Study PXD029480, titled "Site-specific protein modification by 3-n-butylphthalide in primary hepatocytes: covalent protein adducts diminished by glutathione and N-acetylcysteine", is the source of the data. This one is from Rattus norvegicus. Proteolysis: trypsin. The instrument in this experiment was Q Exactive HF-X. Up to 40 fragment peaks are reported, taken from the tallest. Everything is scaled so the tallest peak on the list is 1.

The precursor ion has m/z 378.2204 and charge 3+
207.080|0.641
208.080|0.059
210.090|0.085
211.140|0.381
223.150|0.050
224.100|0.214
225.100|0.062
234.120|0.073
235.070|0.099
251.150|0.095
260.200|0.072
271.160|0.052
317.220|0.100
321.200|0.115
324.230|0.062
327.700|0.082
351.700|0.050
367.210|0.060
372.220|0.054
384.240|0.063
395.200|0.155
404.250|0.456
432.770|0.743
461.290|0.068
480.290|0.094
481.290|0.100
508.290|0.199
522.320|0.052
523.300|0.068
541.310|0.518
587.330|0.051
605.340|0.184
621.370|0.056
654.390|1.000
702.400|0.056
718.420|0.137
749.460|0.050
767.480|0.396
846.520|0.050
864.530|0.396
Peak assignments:
ion	m/z
y2	260.200
y3	317.220
y4	404.250
y5	541.310
y5 2+	271.160
y6	654.390
y6 2+	327.700
y7	767.480
y7 2+	384.240
y8	864.530
y8 2+	432.770
y9 2+	481.290
y9 3+	321.200
y5-H2O	523.300
y7-H2O	749.460
y8-H2O	846.520
precursor-H2O 3+	372.220
internal HS	225.100
internal IH	251.150
internal PII	324.230
internal PIIH	461.290
internal PIIHSG	605.340
Ranked matches:
1) NGPPIIHSGIK - 99%
Formula: C51H85N15O14 | Calculated mass: 1131.6400 Da | Backbone bonds with an ion: 8 of 10 | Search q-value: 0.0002 | Source protein: Uricase (Uox, P09118) | Location: 148-158 | Organism: Rattus norvegicus | Observed mass: 1131.639 Da | Order taken from the database: N1-G2, I10-K11